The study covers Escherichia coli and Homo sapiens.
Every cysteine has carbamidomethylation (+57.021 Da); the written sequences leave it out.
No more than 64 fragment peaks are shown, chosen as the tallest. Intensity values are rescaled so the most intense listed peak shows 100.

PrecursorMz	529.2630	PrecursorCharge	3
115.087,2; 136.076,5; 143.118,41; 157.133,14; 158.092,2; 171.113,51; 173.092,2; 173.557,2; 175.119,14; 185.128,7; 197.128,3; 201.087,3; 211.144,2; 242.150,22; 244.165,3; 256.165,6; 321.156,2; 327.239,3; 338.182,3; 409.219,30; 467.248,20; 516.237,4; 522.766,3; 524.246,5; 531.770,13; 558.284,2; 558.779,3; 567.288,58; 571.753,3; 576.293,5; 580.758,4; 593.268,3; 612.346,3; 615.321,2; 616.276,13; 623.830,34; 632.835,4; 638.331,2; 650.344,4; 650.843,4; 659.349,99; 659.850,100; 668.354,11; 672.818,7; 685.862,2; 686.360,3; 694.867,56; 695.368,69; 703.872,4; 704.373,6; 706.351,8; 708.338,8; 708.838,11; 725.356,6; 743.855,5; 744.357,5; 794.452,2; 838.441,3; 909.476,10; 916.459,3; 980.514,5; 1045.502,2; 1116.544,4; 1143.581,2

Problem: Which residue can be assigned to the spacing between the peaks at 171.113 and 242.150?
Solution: It works out to 71.037, which fits alanine (A) (residue mass 71.037).

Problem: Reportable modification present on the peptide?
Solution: Yes, it carries phosphorylation on S10.

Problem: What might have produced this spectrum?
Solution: VAALAEARLS(ph)DAYR [confident]

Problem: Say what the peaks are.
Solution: 175.12 y1 +R, 338.18 y2 +Y, 409.22 y3 +A, 524.25 y4 +D, 516.24 y8++, 580.76 y9++ +E, 616.28 y10++ +A, 672.82 y11++ +L, 708.34 y12++ +A, 743.86 y13++ +A, 171.11 b2 +VA, 242.15 b3 +A, 531.77 b10++, 158.09 y1-NH3, 321.16 y2-NH3, 593.27 y5-H3PO4, 467.25 y8-H3PO4++, 571.75 y9-H2O++, 567.29 y10-H3PO4++, 623.83 y11-H3PO4++, 659.35 y12-H3PO4++, 694.87 y13-H3PO4++, 1045.50 b10-NH3, 522.77 b10-H2O++, 143.12 a2, 157.13 int AL-CO, 173.09 int AE-CO, 185.13 int AL, 201.09 int AE, 256.17 int AAL, 136.08 Imm-Y, 659.85 y12-H3PO4++ isotope, 695.37 y13-H3PO4++ isotope, 708.84 y12++ isotope, 744.36 y13++ isotope

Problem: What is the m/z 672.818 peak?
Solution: The ion observed at m/z 672.818 is y11++. It represents the last 11 residues (LAEARLSDAYR), charge 2+.